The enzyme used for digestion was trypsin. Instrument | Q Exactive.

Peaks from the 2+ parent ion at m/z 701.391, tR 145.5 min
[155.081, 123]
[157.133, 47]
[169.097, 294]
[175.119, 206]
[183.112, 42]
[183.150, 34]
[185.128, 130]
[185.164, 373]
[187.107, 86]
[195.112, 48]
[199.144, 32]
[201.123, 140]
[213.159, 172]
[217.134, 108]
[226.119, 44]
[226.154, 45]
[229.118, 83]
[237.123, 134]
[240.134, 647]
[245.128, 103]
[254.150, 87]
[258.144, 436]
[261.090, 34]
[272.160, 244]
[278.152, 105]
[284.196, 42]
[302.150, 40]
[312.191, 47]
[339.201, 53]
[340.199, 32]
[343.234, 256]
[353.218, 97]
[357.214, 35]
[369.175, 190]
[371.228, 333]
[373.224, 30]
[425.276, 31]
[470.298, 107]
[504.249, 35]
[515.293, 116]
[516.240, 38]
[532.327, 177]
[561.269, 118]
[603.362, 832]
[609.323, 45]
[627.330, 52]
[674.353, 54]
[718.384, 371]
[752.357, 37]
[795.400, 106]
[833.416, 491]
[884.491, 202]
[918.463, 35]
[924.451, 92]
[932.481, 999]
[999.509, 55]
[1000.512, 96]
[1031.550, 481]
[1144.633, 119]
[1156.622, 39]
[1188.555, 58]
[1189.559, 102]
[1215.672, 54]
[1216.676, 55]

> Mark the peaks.
175.119 [y1], 532.327 [y4], 603.362 [y5], 718.384 [y6], 833.416 [y7], 932.481 [y8], 1031.550 [y9], 1144.633 [y10], 1215.672 [y11], 187.107 [b2], 258.144 [b3], 371.228 [b4], 470.298 [b5], 515.293 [y4-NH3], 169.097 [b2-H2O], 240.134 [b3-H2O], 353.218 [b4-H2O], 343.234 [a4], 157.133 [internal AL-CO], 185.128 [internal AL], 185.164 [internal LV-CO], 199.144 [internal VV], 213.159 [internal LV], 254.150 [internal SAL-H2O], 272.160 [internal SAL], 284.196 [internal ALV], 1216.676 [y11 isotope]

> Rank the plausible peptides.
#1 VSALVVDDAPFIR 99%
Probable co-eluting peptide: FPGVDPILGPEMK (2+, m/z 700.37): 245.128 [b2], 278.152 [y2], 302.150 [b3], 504.249 [y4], 561.269 [y5], 674.353 [y6], 884.491 [y8], 999.509 [y9]